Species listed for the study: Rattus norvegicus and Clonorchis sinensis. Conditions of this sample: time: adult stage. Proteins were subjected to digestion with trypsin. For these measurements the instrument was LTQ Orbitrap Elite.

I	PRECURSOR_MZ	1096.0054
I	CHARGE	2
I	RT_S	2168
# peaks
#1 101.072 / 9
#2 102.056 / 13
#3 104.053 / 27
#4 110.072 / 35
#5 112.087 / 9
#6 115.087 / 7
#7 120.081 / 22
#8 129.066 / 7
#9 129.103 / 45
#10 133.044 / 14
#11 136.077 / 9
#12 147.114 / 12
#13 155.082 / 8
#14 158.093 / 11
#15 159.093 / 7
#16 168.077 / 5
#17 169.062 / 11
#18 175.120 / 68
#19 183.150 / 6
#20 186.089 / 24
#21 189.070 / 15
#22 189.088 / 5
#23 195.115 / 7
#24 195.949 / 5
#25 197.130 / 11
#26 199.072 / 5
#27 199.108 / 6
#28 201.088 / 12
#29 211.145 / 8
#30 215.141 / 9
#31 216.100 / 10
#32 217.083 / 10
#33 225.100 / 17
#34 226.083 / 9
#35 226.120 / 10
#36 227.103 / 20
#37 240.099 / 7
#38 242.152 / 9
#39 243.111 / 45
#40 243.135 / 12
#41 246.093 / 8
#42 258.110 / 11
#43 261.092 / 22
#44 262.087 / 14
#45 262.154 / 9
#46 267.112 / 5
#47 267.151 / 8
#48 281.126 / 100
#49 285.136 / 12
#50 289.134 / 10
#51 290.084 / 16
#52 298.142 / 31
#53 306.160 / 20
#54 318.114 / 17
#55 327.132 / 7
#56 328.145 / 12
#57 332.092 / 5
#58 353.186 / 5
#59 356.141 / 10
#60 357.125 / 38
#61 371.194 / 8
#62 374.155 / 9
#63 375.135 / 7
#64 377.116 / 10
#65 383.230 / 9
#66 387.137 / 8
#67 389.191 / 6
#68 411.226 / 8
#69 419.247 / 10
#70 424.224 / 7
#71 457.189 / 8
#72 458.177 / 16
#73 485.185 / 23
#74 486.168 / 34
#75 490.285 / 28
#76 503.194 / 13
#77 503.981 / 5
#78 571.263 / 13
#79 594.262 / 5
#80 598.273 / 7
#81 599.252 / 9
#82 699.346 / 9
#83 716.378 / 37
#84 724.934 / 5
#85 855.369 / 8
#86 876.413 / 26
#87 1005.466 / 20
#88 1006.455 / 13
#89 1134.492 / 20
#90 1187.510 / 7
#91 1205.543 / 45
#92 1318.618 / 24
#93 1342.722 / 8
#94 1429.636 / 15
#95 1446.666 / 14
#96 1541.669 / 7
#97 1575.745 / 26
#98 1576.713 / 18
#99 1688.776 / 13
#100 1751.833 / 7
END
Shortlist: {"QGGMEIEQLAEEC(+57.02)PEAIMR": "99%"}
Modified residues: carbamidomethylation on C13
Molecular formula: C89H147N25O33S3
Calculated monoisotopic mass: 2189.9755 Da
Share of listed intensity explained: 67%
Bonds covered: 16 of 18
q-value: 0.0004
Observed mass: 2189.996 Da
Order not fixed by the main ion series: Q1-G2, P14-E15
Ion assignments:
101.072: a1
102.056: imm. E
104.053: imm. M
112.087: imm. R-NH3
133.044: imm. C(cam)
158.093: a2
168.077: b2-H2O
169.062: b2-NH3
175.120: y1
186.089: b2
189.070: internal GM
199.108: internal PE-CO
201.088: internal AE
215.141: internal EI-CO
225.100: b3-H2O
226.083: b3-NH3
227.103: internal PE
240.099: internal EQ-H2O
242.152: internal QL
243.111: b3
243.135: internal EI
246.093: internal GGM
258.110: internal EQ
261.092: internal ME
262.087: internal EC(+57.02)-CO
289.134: y2-NH3
290.084: internal EC(+57.02)
298.142: internal PEA
306.160: y2
318.114: internal GME
353.186: internal IEQ-H2O
356.141: b4-H2O
357.125: b4-NH3
371.194: internal IEQ
374.155: b4
375.135: internal GGME
387.137: internal EC(+57.02)P
411.226: internal PEAI
419.247: y3
458.177: internal C(+57.02)PEA
485.185: b5-H2O
486.168: b5-NH3
490.285: y4
503.194: b5
594.262: y10-H2O++
598.273: b6-H2O
599.252: b6-NH3
699.346: y6-NH3
716.378: y6
855.369: b8-H2O
876.413: y7
1005.466: y8
1134.492: y9
1187.510: y10-H2O
1205.543: y10
1318.618: y11
1429.636: y12-NH3
1446.666: y12
1575.745: y13
1688.776: y14